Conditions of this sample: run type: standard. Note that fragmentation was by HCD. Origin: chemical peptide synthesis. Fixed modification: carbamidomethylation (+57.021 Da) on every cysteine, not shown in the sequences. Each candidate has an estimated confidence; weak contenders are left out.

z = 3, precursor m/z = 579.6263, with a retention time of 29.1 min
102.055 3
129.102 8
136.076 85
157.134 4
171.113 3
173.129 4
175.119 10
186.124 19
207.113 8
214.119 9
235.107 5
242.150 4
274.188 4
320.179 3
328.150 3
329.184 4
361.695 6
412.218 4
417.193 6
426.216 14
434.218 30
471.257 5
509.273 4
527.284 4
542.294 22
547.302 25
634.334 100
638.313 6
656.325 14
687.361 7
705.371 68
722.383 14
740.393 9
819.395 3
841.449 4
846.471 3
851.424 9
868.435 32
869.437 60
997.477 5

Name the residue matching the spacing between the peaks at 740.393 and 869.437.
The distance between the peaks is 129.044, which fits the residue mass of glutamate (E), 129.043.

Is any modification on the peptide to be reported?
No modifications to list.

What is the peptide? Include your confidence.
NVKEAPTEYASICVR
Confidence in the match: almost certain

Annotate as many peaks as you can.
- imm. E, 102.055
- imm. Y, 136.076
- y1, 175.119
- a2, 186.124
- int. YA-CO, 207.113
- b2, 214.119
- int. YA, 235.107
- y2, 274.188
- b6++, 320.179
- int. PTE, 328.150
- int. KEA, 329.184
- b7-H2O++, 361.695
- y3-NH3, 417.193
- b8-H2O++, 426.216
- y3, 434.218
- b4, 471.257
- b5, 542.294
- y4, 547.302
- y5, 634.334
- y6-H2O, 687.361
- y6, 705.371
- b7-H2O, 722.383
- b7, 740.393
- b8-H2O, 851.424
- y7, 868.435
- b8, 869.437
- y8, 997.477

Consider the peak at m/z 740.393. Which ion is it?
Ion: b7. m/z: 740.393. Corresponds to the first 7 residues (NVKEAPT), charge 1+.

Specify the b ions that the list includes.
b2, b4, b5, b6, b7 and b8.

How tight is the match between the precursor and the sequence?
Theoretical m/z = 579.6260, thus error = +0.4 ppm.

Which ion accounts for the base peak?
m/z 634.334 corresponds to y5, i.e. the last 5 residues (SICVR), charge 1+.